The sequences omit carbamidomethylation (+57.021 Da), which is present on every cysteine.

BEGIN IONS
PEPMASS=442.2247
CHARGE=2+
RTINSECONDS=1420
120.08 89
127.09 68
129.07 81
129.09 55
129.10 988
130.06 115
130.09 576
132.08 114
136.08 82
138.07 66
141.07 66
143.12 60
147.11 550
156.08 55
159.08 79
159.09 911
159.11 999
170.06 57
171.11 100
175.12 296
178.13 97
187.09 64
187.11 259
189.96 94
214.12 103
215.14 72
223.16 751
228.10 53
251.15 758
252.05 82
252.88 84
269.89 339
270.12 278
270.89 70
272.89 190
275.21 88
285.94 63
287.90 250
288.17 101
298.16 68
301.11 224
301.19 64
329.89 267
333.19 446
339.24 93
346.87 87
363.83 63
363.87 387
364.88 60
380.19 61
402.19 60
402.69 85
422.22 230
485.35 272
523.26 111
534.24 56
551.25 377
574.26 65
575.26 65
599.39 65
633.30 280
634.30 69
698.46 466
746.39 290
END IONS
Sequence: HLGNEWK
Est. probability: 95%
Not ruled out: none in contention
Modifications: none | Precursor mass error: +0.1 ppm | Share of listed intensity explained: 48% | Protein's organism: Arabidopsis thaliana | Measured neutral mass: 882.435 Da | Cleavage: one end was not made by the enzyme
Peak annotations: {"y1-H2O+": 129.10, "y1-NH3+": 130.09, "y1+": 147.11, "W immonium": 159.09, "a2+": 223.16, "b2+": 251.15, "internal GNE": 301.11, "y2+": 333.19, "b4+": 422.22, "a5+": 523.26, "b5-NH3+": 534.24, "b5+": 551.25, "y5+": 633.30, "y6+": 746.39}

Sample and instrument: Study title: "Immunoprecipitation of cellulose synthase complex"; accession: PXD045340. Material from Arabidopsis thaliana was analysed. Recorded for this sample: material: seedlings; genotype: expressing LTi6b-GFP; treatment: control bait LTi6b-GFP; time: 10 days old; extract: GFP-Trap immunoprecipitation, on-bead trypsin digest. Digestion: trypsin. MS instrument: Q Exactive | fragmentation: HCD.